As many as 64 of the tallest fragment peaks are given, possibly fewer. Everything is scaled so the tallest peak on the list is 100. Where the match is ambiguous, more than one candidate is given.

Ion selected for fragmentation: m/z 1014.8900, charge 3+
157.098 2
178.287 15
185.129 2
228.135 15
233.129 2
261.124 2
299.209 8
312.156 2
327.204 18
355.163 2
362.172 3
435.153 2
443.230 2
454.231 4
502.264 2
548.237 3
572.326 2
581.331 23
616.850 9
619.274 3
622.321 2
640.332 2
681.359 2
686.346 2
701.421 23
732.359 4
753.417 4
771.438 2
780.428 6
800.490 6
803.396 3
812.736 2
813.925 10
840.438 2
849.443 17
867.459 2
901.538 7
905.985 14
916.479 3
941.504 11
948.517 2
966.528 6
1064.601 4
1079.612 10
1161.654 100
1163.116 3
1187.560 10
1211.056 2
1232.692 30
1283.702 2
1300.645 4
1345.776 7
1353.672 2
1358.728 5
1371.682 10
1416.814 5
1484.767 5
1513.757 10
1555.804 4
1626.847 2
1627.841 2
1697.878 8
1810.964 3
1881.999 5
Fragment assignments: 701.421 y7 | 800.490 y8 | 901.538 y9 | 1064.601 y10 | 1161.654 y11 | 581.331 y11(2+) | 1232.692 y12 | 616.850 y12(2+) | 1345.776 y13 | 1416.814 y14 | 1358.728 y26(2+) | 157.098 b2 | 228.135 b3 | 327.204 b4 | 681.359 b7 | 780.428 b8 | 867.459 b9 | 966.528 b10 | 1079.612 b11 | 1283.702 b13 | 1513.757 b15 | 1626.847 b16 | 1697.878 b17 | 1810.964 b18 | 1881.999 b19 | 572.326 y11-H2O(2+) | 849.443 b9-H2O | 948.517 b10-H2O | 299.209 a4 | 185.129 internal IA | 233.129 internal PY-CO | 261.124 internal PY | 355.163 internal PEQ | 362.172 internal PYT | 435.153 internal GFDD | 454.231 internal VPEQ | 640.332 internal PEQVSV | 1627.841 b16 iso1
Assignment: GVAVPEQVSVIGFDDIAIAPYTVPALSSVK, probability 99%
Modified residues: none | Elemental formula: C140H224N32O43 | Precursor error: +5.1 ppm | Backbone bonds with an ion: 18 of 29 | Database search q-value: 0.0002 | Protein's organism: Escherichia coli | Observed mass: 3041.648 Da

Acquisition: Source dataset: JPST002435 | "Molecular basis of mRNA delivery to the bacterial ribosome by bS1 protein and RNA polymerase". The sample under study is from Escherichia coli. The sample: fraction: peptide SEC fraction 6. Proteins were proteolysed with trypsin. These are HCD spectra acquired on Orbitrap Fusion Lumos.